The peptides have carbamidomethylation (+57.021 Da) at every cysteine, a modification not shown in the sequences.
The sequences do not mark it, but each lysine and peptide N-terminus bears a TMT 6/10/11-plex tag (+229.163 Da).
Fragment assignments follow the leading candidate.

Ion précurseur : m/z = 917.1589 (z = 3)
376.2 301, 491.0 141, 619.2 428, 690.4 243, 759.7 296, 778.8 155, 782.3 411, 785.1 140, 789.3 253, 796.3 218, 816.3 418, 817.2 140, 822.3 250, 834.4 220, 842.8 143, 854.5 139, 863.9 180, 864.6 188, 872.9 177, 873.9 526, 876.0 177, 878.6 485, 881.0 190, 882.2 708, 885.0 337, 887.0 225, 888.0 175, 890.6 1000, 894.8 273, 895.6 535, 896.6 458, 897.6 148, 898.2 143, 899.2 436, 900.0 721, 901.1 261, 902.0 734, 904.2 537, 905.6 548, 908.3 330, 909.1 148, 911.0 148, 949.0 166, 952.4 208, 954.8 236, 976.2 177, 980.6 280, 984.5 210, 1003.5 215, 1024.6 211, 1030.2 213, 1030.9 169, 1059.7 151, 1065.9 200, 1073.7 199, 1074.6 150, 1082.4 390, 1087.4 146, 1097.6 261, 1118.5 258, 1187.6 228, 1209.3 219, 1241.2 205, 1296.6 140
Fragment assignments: 376.2: y1, 690.4: y4, 789.3: y5, 1003.5: y7, 1118.5: y8, 834.4: y13^2, 822.3: b5, 1082.4: b7, 759.7: b11^2, 816.3: b12^2, 873.9: b13^2, 1030.9: b16^2, 1087.4: b17^2, 1187.6: b19^2 or y19-18^2, 911.0: parent-18^3
Possible sequences:
* QVMYAPYPTTHIDVDVNTVK 99%
Elemental formula: C119[13C]8H199N27[15N]2O36S; Calculated mass: 2748.4562 Da; Error: -0.5 ppm; Cleavages seen: 9 of 19; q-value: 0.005; Source protein: Guanine nucleotide exchange factor C9orf72 homolog (C9orf72, Q6DFW0); Species: Mus musculus; Order taken from the database: Q1-A5, P6-Y7, P8-H11, V14-D15, T18-V19

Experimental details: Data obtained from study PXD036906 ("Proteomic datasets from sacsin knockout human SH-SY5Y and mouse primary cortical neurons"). Species sampled: Mus musculus. Digestion of the proteins employed trypsin. Which fragmentation method? CID. MS2 resolution: low (0.5 m/z tolerance).